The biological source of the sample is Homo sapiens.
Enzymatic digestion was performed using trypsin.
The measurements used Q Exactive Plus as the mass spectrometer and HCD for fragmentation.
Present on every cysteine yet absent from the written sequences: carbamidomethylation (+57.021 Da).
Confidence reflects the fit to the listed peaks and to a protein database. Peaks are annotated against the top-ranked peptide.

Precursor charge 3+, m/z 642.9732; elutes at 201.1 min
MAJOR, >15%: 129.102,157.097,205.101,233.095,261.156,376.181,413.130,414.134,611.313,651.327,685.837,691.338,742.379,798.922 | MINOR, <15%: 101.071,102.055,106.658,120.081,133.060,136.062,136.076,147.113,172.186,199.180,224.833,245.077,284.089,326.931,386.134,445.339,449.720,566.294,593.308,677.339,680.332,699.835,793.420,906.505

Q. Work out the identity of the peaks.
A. 147.11 is y1 | 261.16 is y3 | 376.18 is y4 | 691.34 is y7 | 651.33 is y12++ | 233.10 is b2 | 129.10 is y1-H2O | 685.84 is y13-H3PO4++ | 742.38 is y14-H3PO4++ | 798.92 is y15-H3PO4++ | 205.10 is a2 | 611.31 is internal PERLD | 102.06 is immonium E | 120.08 is immonium F

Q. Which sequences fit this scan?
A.
- TMIIS[Phospho]PERLDPFADGGK (confidence 0.99)

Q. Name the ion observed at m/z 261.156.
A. At m/z 261.156 the ion is y3, which denotes the last 3 residues (GGK), charge 1+.